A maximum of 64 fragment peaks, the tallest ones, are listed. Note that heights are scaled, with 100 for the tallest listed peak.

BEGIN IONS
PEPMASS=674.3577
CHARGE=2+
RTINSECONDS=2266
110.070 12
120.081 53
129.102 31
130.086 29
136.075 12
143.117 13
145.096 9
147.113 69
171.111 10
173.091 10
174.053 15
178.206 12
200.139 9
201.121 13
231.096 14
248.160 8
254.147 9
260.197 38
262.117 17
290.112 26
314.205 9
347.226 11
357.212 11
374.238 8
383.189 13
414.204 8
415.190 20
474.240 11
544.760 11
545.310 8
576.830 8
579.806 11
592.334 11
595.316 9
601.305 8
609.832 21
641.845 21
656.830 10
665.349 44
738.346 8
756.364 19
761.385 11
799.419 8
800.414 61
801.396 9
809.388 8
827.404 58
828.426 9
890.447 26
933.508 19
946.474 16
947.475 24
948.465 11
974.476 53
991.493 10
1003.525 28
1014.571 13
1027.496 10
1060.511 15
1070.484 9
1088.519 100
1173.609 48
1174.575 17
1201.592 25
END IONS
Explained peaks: 147.113 (y1); 260.197 (y2); 374.238 (y3); 592.334 (y5); 933.508 (y8); 545.310 (y9^2); 609.832 (y10^2); 415.190 (b3); 756.364 (b6); 827.404 (b7); 414.204 (b7^2); 974.476 (b8); 1088.519 (b9); 544.760 (b9^2); 1201.592 (b10); 601.305 (b10^2); 129.102 (y1-H2O); 130.086 (y1-NH3); 357.212 (y3-NH3); 738.346 (b6-H2O); 809.388 (b7-H2O); 1070.484 (b9-H2O); 231.096 (a2); 946.474 (a8); 1060.511 (a9); 665.349 (prec-H2O^2); 262.117 (int(FN)); 120.081 (Imm-F)
Candidate peptides:
1) EERPLMAFNIK: 0.99
Chemical formula: C60H98N16O17S
Calculated mass: 1346.7017 Da
Mass error: -0.6 ppm
Precursor neutral mass: 1346.701 Da
Stretches of unproven order: P4-M6

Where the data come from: Conditions of this sample: run type: standard. Fragmentation method: HCD. Sample: chemically synthesised peptides.